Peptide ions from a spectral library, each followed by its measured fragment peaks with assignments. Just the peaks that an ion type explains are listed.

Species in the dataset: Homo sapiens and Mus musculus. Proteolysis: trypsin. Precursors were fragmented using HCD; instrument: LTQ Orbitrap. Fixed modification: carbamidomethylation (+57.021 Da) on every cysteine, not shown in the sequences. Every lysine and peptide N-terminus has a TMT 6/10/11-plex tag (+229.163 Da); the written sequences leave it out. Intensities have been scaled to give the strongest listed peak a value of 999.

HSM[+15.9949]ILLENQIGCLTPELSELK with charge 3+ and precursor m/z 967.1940
110.0710 98 Imm-H
197.1278 101 int LT-H2O
199.1072 153 int TP
215.1384 114 int LT
218.0588 80 int GC
227.1020 257 int PE
230.1696 999 tag ion
243.1083 102 int NQ
243.1332 102 int LE
301.1512 180 b3++
340.1857 92 int PEL
357.6933 459 b4++
367.2287 140 b1
376.2753 568 y1
414.2352 284 b5++
454.2611 135 b2
470.7764 89 b6++
489.3589 310 y2
535.2984 103 b7++
537.2972 145 b3-CH4SO
592.3190 93 b8++
601.2957 246 b3
618.4008 140 y3
650.3810 214 b4-CH4SO
656.3486 106 b9++
686.3842 116 a4
705.4330 303 y4
714.3794 344 b4
763.4648 283 b5-CH4SO
818.5169 169 y5
827.4614 344 b5
876.5485 154 b6-CH4SO
940.5439 201 b6
1005.5911 118 b7-CH4SO
1044.6115 578 y7
1069.5796 138 b7
1119.6335 106 b8-CH4SO
1145.6571 89 y8
1183.6334 106 b8
Reliability: 0.99